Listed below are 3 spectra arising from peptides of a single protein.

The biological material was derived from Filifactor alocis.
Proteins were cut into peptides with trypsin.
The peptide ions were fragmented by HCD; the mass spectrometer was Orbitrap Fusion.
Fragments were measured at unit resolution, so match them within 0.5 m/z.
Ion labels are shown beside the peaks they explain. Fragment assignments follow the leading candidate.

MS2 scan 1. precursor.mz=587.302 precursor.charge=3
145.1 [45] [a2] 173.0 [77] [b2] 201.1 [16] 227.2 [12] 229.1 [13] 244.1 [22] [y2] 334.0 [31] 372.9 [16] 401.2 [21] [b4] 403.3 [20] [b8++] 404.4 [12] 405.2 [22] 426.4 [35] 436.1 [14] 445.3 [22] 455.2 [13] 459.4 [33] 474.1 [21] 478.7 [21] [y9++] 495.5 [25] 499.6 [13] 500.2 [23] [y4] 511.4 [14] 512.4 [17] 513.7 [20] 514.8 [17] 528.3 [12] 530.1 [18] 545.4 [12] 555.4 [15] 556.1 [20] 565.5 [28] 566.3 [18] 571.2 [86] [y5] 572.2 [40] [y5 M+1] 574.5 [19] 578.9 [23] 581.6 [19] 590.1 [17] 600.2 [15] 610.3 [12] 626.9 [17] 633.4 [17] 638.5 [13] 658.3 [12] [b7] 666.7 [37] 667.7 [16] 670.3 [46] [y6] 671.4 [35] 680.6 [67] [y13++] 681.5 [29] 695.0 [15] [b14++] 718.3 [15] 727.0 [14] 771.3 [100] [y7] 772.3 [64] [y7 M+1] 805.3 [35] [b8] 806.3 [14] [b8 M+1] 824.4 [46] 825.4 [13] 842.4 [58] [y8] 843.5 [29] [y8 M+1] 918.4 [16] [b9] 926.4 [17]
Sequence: TAVEAGEM(ox)LATVAQQPK
Confidence: 99%
Next best: -

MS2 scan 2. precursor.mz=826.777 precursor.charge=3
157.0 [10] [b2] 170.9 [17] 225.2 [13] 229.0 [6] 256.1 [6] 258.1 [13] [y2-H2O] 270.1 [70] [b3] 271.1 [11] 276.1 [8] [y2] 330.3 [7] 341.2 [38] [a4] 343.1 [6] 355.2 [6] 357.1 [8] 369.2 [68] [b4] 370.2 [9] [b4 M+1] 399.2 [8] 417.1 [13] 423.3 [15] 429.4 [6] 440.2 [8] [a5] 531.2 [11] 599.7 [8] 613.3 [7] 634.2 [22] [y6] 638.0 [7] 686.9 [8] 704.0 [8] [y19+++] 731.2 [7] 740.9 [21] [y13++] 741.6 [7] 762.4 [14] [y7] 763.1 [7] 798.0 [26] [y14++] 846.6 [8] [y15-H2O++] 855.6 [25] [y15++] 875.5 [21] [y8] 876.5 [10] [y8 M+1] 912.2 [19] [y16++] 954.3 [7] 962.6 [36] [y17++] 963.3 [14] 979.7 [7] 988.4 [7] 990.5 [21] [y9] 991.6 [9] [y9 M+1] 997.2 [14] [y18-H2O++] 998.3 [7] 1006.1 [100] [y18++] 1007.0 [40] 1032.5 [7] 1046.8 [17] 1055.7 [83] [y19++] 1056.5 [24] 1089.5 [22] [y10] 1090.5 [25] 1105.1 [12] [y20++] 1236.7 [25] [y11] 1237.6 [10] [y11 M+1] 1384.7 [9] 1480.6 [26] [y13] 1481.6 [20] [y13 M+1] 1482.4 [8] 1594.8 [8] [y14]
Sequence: VGLVVSTLDNPFFVDLKTGAEEK
Confidence: 99%
Next best: -

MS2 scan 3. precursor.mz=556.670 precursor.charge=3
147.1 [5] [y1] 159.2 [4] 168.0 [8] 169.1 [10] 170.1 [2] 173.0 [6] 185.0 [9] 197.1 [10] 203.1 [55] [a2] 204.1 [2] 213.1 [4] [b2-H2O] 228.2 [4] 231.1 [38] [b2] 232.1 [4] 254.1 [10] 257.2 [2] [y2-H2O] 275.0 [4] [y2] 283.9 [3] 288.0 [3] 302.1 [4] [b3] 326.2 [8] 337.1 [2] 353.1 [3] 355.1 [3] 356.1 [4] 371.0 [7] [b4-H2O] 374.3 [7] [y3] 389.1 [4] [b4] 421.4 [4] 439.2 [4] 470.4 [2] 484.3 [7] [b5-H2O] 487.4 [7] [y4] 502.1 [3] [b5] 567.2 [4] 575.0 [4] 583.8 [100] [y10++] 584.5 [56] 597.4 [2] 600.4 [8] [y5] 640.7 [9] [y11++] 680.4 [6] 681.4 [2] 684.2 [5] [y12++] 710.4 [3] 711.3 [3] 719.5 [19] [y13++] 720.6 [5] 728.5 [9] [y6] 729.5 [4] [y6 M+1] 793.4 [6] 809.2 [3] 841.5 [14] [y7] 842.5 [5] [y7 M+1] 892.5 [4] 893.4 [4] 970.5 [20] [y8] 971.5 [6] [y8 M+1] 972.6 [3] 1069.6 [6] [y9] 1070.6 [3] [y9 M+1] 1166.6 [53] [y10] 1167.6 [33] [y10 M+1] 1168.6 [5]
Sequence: TEASIPVELQLIVKK
Confidence: 99%
Next best: -

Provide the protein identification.
Sugar-binding domain protein (HMPREF0389_00295, D6GRT9).

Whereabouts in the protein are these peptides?
VGLVVSTLDNPFFVDLKTGAEEK (40-62), TAVEAGEMLATVAQQPK (257-273), TEASIPVELQLIVKK (292-306).

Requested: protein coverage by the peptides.
55 out of 306 residues (18%).